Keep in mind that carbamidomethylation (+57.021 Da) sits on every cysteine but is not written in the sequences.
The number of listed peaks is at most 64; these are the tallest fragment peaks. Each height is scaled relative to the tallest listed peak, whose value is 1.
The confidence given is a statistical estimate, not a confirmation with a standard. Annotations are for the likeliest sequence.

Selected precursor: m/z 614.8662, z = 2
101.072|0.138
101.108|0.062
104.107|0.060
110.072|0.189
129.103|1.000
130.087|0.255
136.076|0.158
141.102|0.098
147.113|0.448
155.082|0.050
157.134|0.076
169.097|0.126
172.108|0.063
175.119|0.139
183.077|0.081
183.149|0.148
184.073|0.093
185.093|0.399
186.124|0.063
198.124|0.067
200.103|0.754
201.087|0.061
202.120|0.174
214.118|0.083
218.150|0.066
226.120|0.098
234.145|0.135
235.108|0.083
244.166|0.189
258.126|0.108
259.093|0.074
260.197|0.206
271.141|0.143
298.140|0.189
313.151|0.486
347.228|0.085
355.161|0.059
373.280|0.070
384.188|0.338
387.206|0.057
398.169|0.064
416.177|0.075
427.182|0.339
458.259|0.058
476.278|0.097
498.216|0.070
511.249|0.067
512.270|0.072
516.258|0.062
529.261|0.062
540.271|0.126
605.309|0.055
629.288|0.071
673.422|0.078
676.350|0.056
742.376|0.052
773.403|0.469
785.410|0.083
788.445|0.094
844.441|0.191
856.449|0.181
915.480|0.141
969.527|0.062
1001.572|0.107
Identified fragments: y1 +K = 147.11 | y2 +I = 260.20 | y3 +I = 373.28 | y7 = 673.42 | y8 +D = 788.45 | y10 +NV = 1001.57 | b8 = 785.41 | b9 +A = 856.45 | b10 +I = 969.53 | y1-H2O = 129.10 | y1-NH3 = 130.09 | a1 = 101.11
Likeliest peptide: KVNVDGTAAIIK (prob. 99%)
Elemental formula: C54H97N15O17
Monoisotopic mass: 1227.7187 Da
Error: -0.7 ppm
Explained intensity: 27%
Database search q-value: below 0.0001
From protein: Sterol-4-alpha-carboxylate 3-dehydrogenase ERG26, decarboxylating (NCU02693, Q7SH36)
Location: 101-112
Species: Neurospora crassa
Neutral mass: 1227.718 Da

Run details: This one is from Neurospora crassa. The sample: strain: FGSC 2489; genotype: wild type; medium: Vogel's salts, pre-grown on 2% sucrose; treatment: D-galacturonic acid + L-rhamnose; dose: 1 mM each; time: 2 minute. For digestion, trypsin was used. Spectrometer: Q Exactive.